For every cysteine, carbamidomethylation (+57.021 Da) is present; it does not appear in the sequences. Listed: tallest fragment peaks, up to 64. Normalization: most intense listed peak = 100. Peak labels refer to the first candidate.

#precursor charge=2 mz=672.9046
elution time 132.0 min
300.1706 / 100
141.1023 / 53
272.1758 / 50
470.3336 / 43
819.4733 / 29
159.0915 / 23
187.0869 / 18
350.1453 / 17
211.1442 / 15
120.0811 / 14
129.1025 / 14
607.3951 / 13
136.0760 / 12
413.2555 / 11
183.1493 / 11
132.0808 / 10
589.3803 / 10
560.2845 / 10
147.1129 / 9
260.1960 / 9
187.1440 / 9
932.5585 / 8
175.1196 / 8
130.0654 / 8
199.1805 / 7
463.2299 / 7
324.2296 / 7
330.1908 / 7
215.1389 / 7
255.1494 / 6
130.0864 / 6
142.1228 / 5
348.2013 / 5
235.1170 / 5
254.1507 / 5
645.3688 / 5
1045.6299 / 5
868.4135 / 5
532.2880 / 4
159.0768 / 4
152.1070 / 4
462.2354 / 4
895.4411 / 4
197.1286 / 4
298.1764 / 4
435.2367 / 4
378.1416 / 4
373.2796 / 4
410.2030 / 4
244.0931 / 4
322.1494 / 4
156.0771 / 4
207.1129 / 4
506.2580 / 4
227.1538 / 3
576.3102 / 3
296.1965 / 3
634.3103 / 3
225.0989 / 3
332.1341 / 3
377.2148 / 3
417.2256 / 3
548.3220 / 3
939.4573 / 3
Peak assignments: y1 +K at 147.11 | y2 +L at 260.20 | y3 +L at 373.28 | y4 +P at 470.33 | y5 +H at 607.40 | y7 +PD at 819.47 | y8 +I at 932.56 | y9 +I at 1045.63 | b2 +LW at 300.17 | b3 +I at 413.26 | y1-H2O at 129.10 | y1-NH3 at 130.09 | a2 at 272.18 | internal IP-CO at 183.15 | internal IP at 211.14 | internal HP at 235.12 | internal IIP at 324.23 | internal HPL at 348.20 | internal PDH at 350.15 | internal IPDH at 463.23 | internal PDHPL at 560.28 | imm W at 159.09
First choice: LWIIPDHPLLK (0.99)
Precursor mass error: -1.4 ppm
Matched intensity: 59%
Backbone bonds with an ion: 8 of 10
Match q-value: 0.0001
Protein's organism: Proteus mirabilis
Order not fixed by the main ion series: L1-W2, P5-D6
Likely also present: ASLATESFISAASFQETTR, charge 3, m/z 673.00; its peaks: b2 at 159.08 | y1 at 175.12 | y3 at 377.21 | y4 at 506.26 | y7 at 868.41 | y8 at 939.46

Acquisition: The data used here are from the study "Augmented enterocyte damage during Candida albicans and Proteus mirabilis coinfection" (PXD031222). The study covers Candida albicans and Proteus mirabilis HI4320. Sample conditions: strain: HI4320; medium: KBM cell culture medium; treatment: none (unconditioned medium); time: 5 h. The sample was digested using trypsin. Tandem mass spectra were obtained on Q Exactive HF.